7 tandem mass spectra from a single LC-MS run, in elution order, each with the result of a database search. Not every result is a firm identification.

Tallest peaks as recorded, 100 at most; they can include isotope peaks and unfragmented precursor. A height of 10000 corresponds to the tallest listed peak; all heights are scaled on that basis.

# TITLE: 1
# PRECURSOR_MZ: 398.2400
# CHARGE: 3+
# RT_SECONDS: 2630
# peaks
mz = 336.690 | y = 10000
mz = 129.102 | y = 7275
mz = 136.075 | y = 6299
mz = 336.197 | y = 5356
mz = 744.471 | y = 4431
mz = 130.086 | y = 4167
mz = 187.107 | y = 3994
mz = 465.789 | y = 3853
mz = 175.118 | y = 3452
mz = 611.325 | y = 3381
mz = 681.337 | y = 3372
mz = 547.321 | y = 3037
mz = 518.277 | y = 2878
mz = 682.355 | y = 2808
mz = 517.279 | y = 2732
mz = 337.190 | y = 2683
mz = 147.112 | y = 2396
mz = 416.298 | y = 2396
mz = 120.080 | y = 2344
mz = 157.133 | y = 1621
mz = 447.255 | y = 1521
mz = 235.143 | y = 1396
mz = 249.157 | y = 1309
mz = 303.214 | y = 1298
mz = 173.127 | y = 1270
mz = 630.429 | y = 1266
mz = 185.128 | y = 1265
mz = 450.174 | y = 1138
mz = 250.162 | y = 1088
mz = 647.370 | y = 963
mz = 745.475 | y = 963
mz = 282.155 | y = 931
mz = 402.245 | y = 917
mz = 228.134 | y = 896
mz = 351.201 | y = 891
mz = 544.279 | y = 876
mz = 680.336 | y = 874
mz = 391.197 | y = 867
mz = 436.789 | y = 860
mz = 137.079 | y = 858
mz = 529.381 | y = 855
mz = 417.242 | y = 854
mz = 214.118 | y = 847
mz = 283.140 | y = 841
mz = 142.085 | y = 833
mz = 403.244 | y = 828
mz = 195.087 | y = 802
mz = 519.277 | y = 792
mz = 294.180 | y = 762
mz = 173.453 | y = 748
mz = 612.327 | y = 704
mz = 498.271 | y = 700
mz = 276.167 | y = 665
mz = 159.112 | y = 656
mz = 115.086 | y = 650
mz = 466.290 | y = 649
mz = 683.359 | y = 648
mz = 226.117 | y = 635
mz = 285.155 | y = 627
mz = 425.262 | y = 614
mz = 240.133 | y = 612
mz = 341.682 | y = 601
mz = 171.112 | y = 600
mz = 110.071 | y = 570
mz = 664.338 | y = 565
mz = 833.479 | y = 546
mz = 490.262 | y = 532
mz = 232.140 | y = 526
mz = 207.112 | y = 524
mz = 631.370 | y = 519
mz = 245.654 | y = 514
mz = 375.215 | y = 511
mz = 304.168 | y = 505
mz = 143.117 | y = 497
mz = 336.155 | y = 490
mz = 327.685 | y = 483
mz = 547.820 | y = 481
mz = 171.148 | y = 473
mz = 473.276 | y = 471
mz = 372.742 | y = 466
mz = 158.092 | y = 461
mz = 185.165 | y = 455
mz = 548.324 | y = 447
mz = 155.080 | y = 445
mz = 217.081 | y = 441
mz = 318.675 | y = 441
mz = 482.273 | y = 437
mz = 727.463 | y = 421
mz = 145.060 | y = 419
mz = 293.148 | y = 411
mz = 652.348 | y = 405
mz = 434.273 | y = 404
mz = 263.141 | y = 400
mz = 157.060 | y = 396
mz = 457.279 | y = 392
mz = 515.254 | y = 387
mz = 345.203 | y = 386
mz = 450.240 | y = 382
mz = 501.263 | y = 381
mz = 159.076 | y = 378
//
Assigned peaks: y1 +R = 175.118, y2 +K = 303.214, y3 +I = 416.298, y4 +L = 529.381, y5 +T = 630.429, y6 +N = 744.471, y6(2+) = 372.742, y7(2+) +K[Carboxymethyl] = 465.789, y8(2+) +Y = 547.321, b2 +VY = 263.141, y1-NH3 = 158.092, y7-NH3(2+) = 457.279, a2 = 235.143, immonium Y = 136.075, immonium Y isotope = 137.079, y7(2+) isotope = 466.290, y8(2+) isotope = 547.820, y8(2+) 2nd isotope = 548.324, y6 isotope = 745.475
Best candidate: VYK[Carboxymethyl]NTLIKR [75%]
Precursor neutral mass: 1191.698 Da

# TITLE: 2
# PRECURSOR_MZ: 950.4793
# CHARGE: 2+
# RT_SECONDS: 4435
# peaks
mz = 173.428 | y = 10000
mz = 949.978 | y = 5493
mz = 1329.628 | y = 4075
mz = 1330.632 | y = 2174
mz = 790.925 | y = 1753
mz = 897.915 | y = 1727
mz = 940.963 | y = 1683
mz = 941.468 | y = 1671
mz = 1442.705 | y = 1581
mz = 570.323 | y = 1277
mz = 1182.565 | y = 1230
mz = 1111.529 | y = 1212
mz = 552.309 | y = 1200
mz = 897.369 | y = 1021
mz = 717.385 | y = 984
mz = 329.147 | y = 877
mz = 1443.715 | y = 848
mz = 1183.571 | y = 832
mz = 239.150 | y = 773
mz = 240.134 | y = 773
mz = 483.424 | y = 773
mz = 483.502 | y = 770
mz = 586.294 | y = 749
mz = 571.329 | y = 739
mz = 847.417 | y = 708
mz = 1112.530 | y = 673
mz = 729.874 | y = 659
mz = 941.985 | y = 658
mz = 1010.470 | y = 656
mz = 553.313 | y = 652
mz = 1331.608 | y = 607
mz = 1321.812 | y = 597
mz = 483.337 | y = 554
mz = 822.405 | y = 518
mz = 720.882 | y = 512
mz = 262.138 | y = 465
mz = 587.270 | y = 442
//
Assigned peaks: y2 +DK = 262.138, y7 = 847.417, y8 +Y = 1010.470, y9 +T = 1111.529, y10 +A = 1182.565, y11 +F = 1329.628, y12 +I = 1442.705, b3 +EAQ = 329.147, b5 +KI = 570.323, b6 +F = 717.385, b5-H2O = 552.309, p-H2O(2+) = 940.963, p(2+) = 949.978, b5-H2O isotope = 553.313, b5 isotope = 571.329, p-H2O(2+) isotope = 941.468, y9 isotope = 1112.530, y10 isotope = 1183.571, y11 isotope = 1330.632, y12 isotope = 1443.715
Best candidate: EAQKIFATYTQEQVDK at M+1 [99%]
Precursor neutral mass: 1898.944 Da (M+1 peak)
Stretches of unproven order: E1-Q3, T10-V14, D15-K16

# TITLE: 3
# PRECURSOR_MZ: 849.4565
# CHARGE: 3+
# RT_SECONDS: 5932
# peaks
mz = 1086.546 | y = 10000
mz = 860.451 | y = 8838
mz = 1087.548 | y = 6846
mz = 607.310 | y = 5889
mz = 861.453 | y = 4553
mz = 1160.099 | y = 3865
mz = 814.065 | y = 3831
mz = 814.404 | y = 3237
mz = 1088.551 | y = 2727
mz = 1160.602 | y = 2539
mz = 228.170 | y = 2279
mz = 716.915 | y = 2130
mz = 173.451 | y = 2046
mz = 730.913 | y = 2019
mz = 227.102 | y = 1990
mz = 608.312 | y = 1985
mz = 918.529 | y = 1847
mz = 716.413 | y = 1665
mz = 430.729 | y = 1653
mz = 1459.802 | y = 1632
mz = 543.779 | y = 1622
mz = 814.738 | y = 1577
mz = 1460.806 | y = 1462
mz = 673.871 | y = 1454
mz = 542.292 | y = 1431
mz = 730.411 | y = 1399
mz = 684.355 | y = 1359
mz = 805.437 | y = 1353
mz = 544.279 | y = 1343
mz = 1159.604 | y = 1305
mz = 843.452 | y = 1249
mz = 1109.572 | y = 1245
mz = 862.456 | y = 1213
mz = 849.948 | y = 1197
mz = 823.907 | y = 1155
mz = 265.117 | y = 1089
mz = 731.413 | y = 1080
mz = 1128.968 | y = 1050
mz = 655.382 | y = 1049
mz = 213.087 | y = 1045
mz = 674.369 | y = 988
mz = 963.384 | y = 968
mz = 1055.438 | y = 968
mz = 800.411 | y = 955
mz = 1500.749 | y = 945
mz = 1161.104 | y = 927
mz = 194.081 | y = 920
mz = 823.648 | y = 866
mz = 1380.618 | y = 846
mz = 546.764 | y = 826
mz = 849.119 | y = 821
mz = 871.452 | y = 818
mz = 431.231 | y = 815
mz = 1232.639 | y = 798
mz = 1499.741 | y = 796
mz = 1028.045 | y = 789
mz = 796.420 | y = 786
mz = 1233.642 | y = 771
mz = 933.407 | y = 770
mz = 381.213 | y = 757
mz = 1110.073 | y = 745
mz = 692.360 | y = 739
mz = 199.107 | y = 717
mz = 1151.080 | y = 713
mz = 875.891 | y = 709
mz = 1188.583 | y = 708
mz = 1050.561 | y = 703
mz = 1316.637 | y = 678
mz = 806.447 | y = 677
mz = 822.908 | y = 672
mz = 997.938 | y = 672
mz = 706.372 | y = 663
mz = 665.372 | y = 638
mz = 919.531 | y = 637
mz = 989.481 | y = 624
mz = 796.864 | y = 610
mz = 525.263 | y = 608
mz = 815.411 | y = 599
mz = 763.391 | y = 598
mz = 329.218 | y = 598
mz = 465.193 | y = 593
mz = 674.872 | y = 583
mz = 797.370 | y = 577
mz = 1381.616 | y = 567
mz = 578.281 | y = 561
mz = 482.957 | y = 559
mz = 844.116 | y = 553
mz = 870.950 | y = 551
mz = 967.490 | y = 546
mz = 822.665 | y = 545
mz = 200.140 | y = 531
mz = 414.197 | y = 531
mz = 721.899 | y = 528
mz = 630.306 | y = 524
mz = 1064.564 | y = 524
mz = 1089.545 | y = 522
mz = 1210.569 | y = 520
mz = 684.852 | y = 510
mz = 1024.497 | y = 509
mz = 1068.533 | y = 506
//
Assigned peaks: y3 +SFK = 381.213, y5 +PE = 607.310, y6 +V = 706.372, y7 +G = 763.391, y8 +P = 860.451, y8(2+) = 430.729, y9 +E = 989.481, y10 +P = 1086.546, y10(2+) = 543.779, y14 = 1499.741, y16(2+) +IK = 870.950, y21(2+) = 1159.604, b2 +VK = 228.170, b3 +T = 329.218, b6 +YEA = 692.360, b7 +I = 805.437, b8 +I = 918.529, b12(2+) = 673.871, b13 +I = 1459.802, b13(2+) = 730.411, b15(2+) +PE = 843.452, y10-H2O = 1068.533, y21-NH3(2+) = 1151.080, b13-NH3(2+) = 721.899, p(3+) = 849.119, internal-PE-CO = 199.107, internal-PE = 227.102, internal-TY = 265.117, internal-GENI = 414.197, y8(2+) isotope = 431.231, y10(2+) isotope = 544.279, y5 isotope = 608.312, b12(2+) isotope = 674.369, b12(2+) 2nd isotope = 674.872, b13(2+) isotope = 730.913, b13(2+) 2nd isotope = 731.413, b7 isotope = 806.447, y8 isotope = 861.453, y8 2nd isotope = 862.456, y16(2+) isotope = 871.452, b8 isotope = 919.531, y10 isotope = 1087.548, y10 2nd isotope = 1088.551, y21(2+) isotope = 1160.099, y21(2+) 2nd isotope = 1160.602, y21(2+) 3rd isotope = 1161.104, b13 isotope = 1460.806, y14 isotope = 1500.749
Best candidate: VKTYEAIIKGENIPEPGVPESFK at M+1 [99%]
Precursor neutral mass: 2545.348 Da (M+1 peak)
Stretches of unproven order: V1-K2, Y4-A6, G10-N12, P19-E20, S21-K23

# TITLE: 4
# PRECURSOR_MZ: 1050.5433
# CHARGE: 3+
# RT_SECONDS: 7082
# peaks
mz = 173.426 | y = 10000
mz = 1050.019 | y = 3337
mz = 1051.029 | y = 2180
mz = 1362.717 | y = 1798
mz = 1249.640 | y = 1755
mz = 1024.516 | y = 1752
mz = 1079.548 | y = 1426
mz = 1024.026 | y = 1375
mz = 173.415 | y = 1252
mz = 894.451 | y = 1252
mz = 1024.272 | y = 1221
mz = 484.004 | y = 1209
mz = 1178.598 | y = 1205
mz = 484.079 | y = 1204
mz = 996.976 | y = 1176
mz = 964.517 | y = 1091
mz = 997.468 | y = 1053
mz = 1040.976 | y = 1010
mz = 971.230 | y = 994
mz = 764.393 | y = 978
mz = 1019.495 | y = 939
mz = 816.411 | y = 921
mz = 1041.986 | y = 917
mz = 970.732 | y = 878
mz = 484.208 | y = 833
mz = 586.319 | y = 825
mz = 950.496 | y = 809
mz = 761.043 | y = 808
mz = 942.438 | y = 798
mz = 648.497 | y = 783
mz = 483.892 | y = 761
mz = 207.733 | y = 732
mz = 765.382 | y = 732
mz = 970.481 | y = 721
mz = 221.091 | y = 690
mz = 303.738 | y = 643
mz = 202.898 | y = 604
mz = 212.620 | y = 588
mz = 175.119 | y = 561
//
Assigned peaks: y1 +R = 175.119, y6 = 764.393, y8 +SI = 964.517, y9 +D = 1079.548, y10 +V = 1178.598, y11 +A = 1249.640, y12 +I = 1362.717, b2 +GY = 221.091, b18(2+) = 950.496
Best candidate: GYVSADKNKNDDLPIGVIAVDSIYTPVER at M+1 [85%]
Source protein: DNA-directed RNA polymerase subunit alpha (rpoA, C0CVF9)
Precursor neutral mass: 3148.608 Da (M+1 peak)
Stretches of unproven order: G1-Y2, V3-V17, S22-I23, Y24-E28

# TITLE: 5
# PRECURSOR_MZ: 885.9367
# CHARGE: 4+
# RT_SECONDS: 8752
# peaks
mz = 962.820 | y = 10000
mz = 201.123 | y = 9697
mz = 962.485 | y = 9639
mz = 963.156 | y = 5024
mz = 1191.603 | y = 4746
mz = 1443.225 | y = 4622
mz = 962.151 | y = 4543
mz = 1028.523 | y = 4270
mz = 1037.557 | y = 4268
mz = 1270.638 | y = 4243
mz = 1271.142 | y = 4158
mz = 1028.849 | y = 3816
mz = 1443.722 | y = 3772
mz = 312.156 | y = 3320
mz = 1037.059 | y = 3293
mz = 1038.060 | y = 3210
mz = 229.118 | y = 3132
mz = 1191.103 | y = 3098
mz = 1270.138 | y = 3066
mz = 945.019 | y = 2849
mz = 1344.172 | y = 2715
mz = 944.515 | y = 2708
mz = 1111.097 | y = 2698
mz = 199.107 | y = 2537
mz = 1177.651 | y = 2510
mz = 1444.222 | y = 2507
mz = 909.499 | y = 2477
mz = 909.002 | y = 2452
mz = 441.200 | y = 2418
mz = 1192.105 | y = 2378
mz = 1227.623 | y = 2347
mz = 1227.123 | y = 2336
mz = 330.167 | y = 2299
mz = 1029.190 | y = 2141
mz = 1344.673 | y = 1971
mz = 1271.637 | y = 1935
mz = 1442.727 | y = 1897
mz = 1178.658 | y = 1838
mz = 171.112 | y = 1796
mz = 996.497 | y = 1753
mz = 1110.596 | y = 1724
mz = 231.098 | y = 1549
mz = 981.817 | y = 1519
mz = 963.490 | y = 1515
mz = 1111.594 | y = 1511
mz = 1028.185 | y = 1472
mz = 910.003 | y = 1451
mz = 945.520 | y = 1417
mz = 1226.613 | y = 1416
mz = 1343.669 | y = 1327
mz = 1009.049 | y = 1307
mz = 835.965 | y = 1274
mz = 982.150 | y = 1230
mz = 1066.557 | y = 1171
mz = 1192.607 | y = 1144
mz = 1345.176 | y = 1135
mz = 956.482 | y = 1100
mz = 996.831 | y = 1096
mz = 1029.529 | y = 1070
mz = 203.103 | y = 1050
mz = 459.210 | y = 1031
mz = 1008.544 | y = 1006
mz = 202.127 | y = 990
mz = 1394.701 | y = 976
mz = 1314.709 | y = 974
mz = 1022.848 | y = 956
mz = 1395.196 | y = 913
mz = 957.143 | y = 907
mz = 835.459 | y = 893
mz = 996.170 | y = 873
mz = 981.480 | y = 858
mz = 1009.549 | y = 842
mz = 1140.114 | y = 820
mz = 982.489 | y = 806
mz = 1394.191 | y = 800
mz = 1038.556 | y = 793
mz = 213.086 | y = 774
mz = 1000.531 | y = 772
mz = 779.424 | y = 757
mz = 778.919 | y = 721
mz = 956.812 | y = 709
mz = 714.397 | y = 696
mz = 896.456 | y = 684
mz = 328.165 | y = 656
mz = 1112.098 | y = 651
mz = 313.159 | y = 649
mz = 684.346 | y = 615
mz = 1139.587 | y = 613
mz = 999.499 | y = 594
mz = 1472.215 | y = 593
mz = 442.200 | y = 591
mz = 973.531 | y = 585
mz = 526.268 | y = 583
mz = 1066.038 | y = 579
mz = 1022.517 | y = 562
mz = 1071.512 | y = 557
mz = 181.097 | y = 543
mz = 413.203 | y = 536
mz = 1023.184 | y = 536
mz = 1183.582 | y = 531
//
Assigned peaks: -
Best candidate: unassigned
Precursor neutral mass: 3539.718 Da

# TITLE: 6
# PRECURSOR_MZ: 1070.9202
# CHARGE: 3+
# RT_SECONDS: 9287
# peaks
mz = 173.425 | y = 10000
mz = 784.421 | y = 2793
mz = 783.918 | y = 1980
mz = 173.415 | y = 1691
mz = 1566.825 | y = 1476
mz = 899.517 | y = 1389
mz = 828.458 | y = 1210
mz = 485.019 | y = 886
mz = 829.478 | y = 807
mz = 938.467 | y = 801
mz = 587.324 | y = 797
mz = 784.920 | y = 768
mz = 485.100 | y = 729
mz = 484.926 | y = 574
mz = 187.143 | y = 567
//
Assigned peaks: y6 = 587.324, y9 +GAL = 828.458, y10 +A = 899.517, y19 = 1566.825, y19(2+) = 783.918, a2 = 187.143, y19(2+) isotope = 784.421, y19(2+) 2nd isotope = 784.920
Best candidate: TIEAFLEVLSSKQPVPGGGGASALAGALGNALGR at M+2 [60%]
Precursor neutral mass: 3209.739 Da (M+2 peak)

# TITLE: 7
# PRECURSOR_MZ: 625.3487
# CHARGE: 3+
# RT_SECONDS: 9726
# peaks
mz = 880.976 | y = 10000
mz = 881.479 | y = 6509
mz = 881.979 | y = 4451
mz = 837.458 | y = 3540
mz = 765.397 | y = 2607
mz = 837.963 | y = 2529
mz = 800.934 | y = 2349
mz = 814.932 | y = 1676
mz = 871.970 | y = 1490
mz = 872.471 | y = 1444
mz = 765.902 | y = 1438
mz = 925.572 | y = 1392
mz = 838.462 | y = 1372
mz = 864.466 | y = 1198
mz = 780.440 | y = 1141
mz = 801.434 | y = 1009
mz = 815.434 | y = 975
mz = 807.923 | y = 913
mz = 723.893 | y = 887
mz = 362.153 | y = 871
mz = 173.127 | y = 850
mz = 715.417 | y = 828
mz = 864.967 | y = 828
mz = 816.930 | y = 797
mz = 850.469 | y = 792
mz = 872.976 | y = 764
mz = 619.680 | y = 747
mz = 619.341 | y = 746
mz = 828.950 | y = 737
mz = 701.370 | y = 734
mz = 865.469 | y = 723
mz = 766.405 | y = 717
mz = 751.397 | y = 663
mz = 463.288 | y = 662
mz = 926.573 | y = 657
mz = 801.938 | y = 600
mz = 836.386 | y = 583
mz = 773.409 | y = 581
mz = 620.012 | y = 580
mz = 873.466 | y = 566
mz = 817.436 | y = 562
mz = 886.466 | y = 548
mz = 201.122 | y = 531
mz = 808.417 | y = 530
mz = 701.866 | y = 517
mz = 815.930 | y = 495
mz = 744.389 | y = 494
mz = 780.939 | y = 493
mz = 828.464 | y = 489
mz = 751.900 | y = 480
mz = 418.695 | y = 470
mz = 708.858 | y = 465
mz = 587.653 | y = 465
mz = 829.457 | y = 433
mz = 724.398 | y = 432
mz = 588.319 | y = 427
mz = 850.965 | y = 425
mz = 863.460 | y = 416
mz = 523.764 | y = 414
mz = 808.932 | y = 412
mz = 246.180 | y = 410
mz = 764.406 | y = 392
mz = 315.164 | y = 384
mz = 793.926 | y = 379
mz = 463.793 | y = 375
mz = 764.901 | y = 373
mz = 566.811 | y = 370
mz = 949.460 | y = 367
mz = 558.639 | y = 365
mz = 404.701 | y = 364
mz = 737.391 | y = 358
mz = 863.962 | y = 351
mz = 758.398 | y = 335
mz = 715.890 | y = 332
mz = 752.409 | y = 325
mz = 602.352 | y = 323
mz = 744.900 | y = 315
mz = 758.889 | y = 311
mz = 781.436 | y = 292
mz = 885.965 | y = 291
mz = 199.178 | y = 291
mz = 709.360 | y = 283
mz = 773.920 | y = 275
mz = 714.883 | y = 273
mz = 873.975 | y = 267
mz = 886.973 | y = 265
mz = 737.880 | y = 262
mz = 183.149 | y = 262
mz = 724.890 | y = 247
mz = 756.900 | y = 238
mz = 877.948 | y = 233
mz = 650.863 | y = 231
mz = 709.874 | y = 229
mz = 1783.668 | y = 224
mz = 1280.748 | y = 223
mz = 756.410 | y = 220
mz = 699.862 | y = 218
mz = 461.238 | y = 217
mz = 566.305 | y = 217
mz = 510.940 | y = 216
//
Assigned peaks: y2 +VK = 246.180, y3(2+) +V = 173.127, y5 +EQ = 602.352, y8 +PLL = 925.572, y8(2+) = 463.288, y12(2+) = 723.893, y13(2+) +I = 780.440, y14(2+) +N = 837.458, y14(3+) = 558.639, y15(2+) +S = 880.976, y15(3+) = 587.653, b2 +IS = 201.122, b3 +N = 315.164, b7 = 836.386, b8 +L = 949.460, y11-H2O(2+) = 650.863, y12-H2O(2+) = 714.883, y14-H2O(2+) = 828.464, y14-NH3(2+) = 828.950, y15-H2O(2+) = 871.970, p-H2O(3+) = 619.341, y8(2+) isotope = 463.793, p-H2O(3+) isotope = 619.680, p-H2O(3+) 2nd isotope = 620.012, y12(2+) isotope = 724.398, y13(2+) isotope = 780.939, y13(2+) 2nd isotope = 781.436, y14-NH3(2+) isotope = 829.457, y14(2+) isotope = 837.963, y14(2+) 2nd isotope = 838.462, y15-H2O(2+) isotope = 872.471, y15-H2O(2+) 2nd isotope = 872.976, y15(2+) isotope = 881.479, y15(2+) 2nd isotope = 881.979, y8 isotope = 926.573
Best candidate: ISNIQELLPLLEQVVK and a calcium ion in place of two protons (+37.947 Da), position not fixed by the fragments [90%]
Source protein: Chaperonin GroEL (groL, A0ABV1DBK4)
Precursor neutral mass: 1873.024 Da

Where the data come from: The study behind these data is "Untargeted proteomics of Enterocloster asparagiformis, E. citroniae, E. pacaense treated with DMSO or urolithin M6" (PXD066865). Study of urolithin metabolism by gut Enterocloster species. Cultures of E. asparagiformis, E. citroniae and E. pacaense were treated with urolithin M6 or DMSO vehicle, and untargeted proteomics was used to find proteins induced by the urolithin, leading to a 10-hydroxy urolithin dehydroxylase operon (uxd). Recorded for this sample: material: cell lysate; treatment: vehicle (DMSO); time: 4 h. The enzyme used for digestion was trypsin. The instrument used was Orbitrap Fusion.